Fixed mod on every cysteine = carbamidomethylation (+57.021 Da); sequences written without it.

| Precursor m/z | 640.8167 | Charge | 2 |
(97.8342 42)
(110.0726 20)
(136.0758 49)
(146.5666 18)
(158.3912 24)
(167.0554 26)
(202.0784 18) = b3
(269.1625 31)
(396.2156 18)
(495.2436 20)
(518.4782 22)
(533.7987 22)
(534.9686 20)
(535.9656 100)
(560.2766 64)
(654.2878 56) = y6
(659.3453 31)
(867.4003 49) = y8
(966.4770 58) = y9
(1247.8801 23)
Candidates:
1) GGSIVNVSSM(+15.99)ASR (prob. 0.90)
Modified residues: oxidation on M10 | Elemental formula: C50H89N17O20S | Calculated monoisotopic mass: 1279.6190 Da | Backbone bonds with an ion: 4 of 12 | Precursor neutral mass: 1279.619 Da

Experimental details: Organism: Pseudomonas aeruginosa BWHPSA046. Sample conditions: strain: PAO1; material: total cell lysate; extract: streptavidin enrichment of desthiobiotin-clicked proteins. Digestion enzyme: trypsin. Instrument of acquisition: Q Exactive Plus. Where isotope peaks gave a fragment's charge, it was converted to its singly charged m/z.